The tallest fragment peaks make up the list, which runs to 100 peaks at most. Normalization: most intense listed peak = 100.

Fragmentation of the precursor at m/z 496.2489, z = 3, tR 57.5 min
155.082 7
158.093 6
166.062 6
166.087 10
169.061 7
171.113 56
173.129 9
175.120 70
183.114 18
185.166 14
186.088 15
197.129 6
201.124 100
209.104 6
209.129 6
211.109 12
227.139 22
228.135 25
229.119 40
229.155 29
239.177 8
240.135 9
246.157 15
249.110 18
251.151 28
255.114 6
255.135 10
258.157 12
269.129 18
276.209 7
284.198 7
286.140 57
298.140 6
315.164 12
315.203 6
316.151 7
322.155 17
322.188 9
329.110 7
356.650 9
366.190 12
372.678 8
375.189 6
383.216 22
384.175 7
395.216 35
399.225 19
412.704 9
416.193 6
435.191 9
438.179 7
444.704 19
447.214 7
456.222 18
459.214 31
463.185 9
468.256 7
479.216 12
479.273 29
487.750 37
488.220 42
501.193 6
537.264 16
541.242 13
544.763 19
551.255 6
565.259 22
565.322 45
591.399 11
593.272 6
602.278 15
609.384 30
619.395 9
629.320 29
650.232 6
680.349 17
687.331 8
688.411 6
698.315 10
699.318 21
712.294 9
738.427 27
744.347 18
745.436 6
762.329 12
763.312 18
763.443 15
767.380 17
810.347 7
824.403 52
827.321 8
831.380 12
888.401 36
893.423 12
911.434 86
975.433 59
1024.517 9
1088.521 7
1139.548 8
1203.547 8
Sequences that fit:
1) LGLDLSGSDGIHM[Oxidation]R [99%]
Modifications: oxidation on M13
Theoretical neutral mass: 1485.7246 Da
Matched intensity: 50%
Backbone bonds with an ion: 12 of 13
From protein: NAD(P)-binding domain-containing protein (CHLRE_06g274650v5, A0A2K3DNJ3)
Location: 312-325
Species: Chlamydomonas reinhardtii
Observed mass: 1485.725 Da
Residues whose order the peaks leave open: G10-I11
Explained peaks:
  158.09 y1-NH3
  171.11 b2
  175.12 y1
  258.16 y2-CH4SO
  284.20 b3
  286.14 int. GLD
  298.14 int. DLS-H2O
  315.16 y5++
  316.15 int. DLS
  322.16 y2
  372.68 y6++
  395.22 y3-CH4SO
  399.23 b4
  412.70 y8-CH4SO++
  416.19 y7++
  444.70 y8++
  456.22 y9-CH4SO++
  459.21 y3
  479.22 y9-H2O++
  488.22 y9++
  544.76 y10++
  565.32 y5-CH4SO
  593.27 y11-H2O++
  602.28 y11++
  629.32 y5
  680.35 y6-CH4SO
  687.33 y13++
  744.35 y6
  767.38 y7-CH4SO
  824.40 y8-CH4SO
  831.38 y7
  888.40 y8
  911.43 y9-CH4SO
  975.43 y9
  1024.52 y10-CH4SO
  1088.52 y10
  1139.55 y11-CH4SO
  1203.55 y11

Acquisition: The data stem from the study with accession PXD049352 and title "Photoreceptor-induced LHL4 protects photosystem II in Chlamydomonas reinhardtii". Species: Chlamydomonas reinhardtii. The peptides come from proteins digested with trypsin. Recorded on Orbitrap Exploris 480.